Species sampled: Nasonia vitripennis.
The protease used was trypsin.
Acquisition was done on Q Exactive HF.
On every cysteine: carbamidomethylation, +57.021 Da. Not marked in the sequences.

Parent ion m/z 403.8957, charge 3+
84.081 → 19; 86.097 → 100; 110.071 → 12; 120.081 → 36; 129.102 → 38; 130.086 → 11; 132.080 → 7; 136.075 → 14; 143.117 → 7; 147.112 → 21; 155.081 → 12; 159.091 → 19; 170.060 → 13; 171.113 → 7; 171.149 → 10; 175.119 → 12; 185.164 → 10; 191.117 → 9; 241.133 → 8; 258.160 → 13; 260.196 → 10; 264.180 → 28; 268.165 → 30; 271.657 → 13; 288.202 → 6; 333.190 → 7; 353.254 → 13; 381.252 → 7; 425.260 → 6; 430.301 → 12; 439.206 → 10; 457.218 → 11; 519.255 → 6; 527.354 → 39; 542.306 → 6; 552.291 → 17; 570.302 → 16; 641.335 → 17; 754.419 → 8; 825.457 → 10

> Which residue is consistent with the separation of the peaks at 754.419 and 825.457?
Gap: 71.038 | Match: alanine (A) | Residue mass: 71.037

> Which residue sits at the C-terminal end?
It is arginine (R).

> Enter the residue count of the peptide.
A total of 10 residues.

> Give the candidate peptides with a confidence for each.
WVVALSELHR (near certain, 99%)

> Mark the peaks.
175.119 → y1 +R
425.260 → y3 +LH
641.335 → y5 +SE
754.419 → y6 +L
825.457 → y7 +A
258.160 → a2
86.097 → L/I immonium
110.071 → H immonium
159.091 → W immonium
Probably co-isolated: FAHTLIPGLIK, 3+, precursor 403.92. Ions: y1 147.112, y2 260.196, y4 430.301, b4 457.218, y5 527.354, b5 570.302